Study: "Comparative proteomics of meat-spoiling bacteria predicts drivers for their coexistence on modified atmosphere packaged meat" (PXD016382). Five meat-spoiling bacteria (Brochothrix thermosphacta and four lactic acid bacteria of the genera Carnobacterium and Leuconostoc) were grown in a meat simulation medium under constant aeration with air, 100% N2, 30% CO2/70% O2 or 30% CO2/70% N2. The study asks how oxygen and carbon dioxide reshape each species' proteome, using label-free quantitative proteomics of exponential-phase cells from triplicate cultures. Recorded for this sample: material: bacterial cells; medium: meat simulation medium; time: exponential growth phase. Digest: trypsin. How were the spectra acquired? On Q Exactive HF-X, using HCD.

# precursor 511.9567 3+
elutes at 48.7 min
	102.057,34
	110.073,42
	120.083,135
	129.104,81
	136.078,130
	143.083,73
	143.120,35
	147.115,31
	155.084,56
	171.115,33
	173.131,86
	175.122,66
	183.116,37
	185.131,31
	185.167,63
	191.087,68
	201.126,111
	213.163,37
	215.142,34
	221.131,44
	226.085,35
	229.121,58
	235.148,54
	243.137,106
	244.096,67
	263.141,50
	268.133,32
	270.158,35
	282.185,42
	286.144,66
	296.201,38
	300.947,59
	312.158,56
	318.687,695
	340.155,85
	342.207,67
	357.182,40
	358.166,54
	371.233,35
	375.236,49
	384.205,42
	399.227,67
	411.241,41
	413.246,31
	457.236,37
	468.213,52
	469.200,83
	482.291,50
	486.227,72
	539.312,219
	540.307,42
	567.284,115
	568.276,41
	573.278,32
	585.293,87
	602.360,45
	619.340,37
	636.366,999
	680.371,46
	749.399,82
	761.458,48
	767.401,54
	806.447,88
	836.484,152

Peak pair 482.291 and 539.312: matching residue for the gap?
Peak-to-peak difference 57.021; matches glycine (G), residue mass 57.021.

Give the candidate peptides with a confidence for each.
QDLEVISLPGAHVR, probability 0.99

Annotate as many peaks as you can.
m/z 102.06: Imm-E
m/z 110.07: Imm-H
m/z 155.08: internal PG
m/z 173.13: internal IS-CO
m/z 175.12: y1
m/z 183.12: internal IS-H2O
m/z 185.17: internal VI-CO
m/z 201.13: internal IS
m/z 213.16: internal VI
m/z 215.14: internal LE-CO
m/z 226.09: b2-H2O
m/z 229.12: internal DL
m/z 243.14: internal LE
m/z 244.10: b2
m/z 270.16: y5++
m/z 318.69: y6++
m/z 340.16: b3-NH3
m/z 342.21: internal LEV
m/z 357.18: b3
m/z 358.17: internal DLE
m/z 375.24: y7++
m/z 457.24: internal DLEV
m/z 468.21: b4-H2O
m/z 469.20: b4-NH3
m/z 482.29: y4
m/z 486.23: b4
m/z 539.31: y5
m/z 567.28: b5-H2O
m/z 568.28: b5-NH3
m/z 585.29: b5
m/z 619.34: y6-NH3
m/z 636.37: y6
m/z 680.37: b13++
m/z 767.40: b7-H2O
m/z 836.48: y8

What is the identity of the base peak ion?
The ion observed at m/z 636.366 is y6. It represents the last 6 residues (PGAHVR), charge 1+.

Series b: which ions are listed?
b2, b3, b4, b5 and b13.

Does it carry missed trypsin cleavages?
None were missed.

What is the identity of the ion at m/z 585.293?
The m/z 585.293 peak is b5, meaning the first 5 residues (QDLEV), charge 1+.